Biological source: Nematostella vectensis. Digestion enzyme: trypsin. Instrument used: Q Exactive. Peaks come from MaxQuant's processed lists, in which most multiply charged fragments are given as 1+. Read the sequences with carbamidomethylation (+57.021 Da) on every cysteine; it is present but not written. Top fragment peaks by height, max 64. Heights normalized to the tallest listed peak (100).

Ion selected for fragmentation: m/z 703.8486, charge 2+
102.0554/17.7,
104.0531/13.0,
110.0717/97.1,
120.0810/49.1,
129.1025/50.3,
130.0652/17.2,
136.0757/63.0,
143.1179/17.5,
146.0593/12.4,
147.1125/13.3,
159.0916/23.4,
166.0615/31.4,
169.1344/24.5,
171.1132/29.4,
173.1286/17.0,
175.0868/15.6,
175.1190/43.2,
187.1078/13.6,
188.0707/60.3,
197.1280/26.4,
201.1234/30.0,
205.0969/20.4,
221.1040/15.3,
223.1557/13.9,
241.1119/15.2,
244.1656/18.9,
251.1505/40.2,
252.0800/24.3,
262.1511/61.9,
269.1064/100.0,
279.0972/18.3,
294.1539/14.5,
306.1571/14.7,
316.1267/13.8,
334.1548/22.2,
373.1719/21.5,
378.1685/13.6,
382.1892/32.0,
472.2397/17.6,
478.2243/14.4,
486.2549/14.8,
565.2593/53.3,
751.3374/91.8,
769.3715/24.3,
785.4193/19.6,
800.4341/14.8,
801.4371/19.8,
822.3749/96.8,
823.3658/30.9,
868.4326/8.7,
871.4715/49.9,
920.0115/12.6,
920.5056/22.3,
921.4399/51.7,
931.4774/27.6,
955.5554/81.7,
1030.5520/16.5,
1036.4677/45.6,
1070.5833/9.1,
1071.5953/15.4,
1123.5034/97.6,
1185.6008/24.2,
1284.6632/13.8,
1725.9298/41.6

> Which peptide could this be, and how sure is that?
LGISDVAWSTDSR - 0.99

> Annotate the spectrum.
m/z 1123.5034: y10+
m/z 822.3749: y7+
m/z 751.3374: y6+
m/z 262.1511: y2+
m/z 565.2593: y5+
m/z 921.4399: y8+
m/z 1036.4677: y9+
m/z 175.1190: y1+
m/z 171.1132: b2+
m/z 159.0916: immonium W
m/z 373.1719: internal-GISD
m/z 143.1179: a2+
m/z 486.2549: b5+
m/z 478.2243: y4+

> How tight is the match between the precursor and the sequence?
Theoretical m/z = 703.8492, thus error = -0.8 ppm.

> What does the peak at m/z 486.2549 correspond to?
The ion at m/z 486.2549 is b5+, corresponding to the first 5 residues (LGISD), charge 1+.

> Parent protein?
WDR5-like beta-propeller domain-containing protein (NEMVEDRAFT_v1g237480, A7SSL6), residues 108 to 120.